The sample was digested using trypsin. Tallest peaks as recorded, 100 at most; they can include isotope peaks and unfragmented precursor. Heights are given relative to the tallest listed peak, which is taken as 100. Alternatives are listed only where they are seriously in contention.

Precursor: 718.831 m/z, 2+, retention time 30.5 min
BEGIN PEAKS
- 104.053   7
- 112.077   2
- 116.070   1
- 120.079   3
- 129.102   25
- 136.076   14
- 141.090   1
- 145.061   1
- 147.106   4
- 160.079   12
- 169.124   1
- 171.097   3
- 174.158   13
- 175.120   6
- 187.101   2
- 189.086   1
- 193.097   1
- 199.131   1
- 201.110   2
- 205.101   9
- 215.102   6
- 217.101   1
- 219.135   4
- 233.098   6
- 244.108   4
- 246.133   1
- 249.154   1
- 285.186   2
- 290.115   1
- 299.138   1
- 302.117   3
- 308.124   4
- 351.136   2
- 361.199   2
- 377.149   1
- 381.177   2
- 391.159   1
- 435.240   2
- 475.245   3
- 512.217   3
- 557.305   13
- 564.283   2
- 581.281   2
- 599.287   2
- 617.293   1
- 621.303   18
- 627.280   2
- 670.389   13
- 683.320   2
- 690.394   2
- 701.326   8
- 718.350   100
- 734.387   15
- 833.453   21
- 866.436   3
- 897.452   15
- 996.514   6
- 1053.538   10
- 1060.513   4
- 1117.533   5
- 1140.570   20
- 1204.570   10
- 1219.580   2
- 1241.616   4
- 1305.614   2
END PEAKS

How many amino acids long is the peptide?
12 residues in total.

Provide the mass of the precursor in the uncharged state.
Taking the proton mass 1.00728 off the m/z and then multiplying by 2 gives 1435.647 Da.

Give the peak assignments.
| m/z | ion |
|---|---|
| 175.120 | y1 +R |
| 435.240 | y3 +IM[Oxidation] |
| 564.283 | y4 +E |
| 621.303 | y5 +G |
| 734.387 | y6 +L |
| 897.452 | y7 +Y |
| 1060.513 | y8 +Y |
| 1117.533 | y9 +G |
| 1204.570 | y10 +S |
| 1305.614 | y11 +T |
| 233.098 | b2 +MT |
| 377.149 | b4 +SG |
| 557.305 | y5-CH4SO |
| 670.389 | y6-CH4SO |
| 833.453 | y7-CH4SO |
| 996.514 | y8-CH4SO |
| 1053.538 | y9-CH4SO |
| 1140.570 | y10-CH4SO |
| 1241.616 | y11-CH4SO |
| 302.117 | b3-H2O |
| 205.101 | a2 |
| 290.115 | internal SGY-H2O |
| 308.124 | internal SGY |
| 104.053 | immonium M |
| 136.076 | immonium Y |

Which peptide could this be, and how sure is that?
MTSGYYLGEIM[Oxidation]R
Conf.: secure, 99%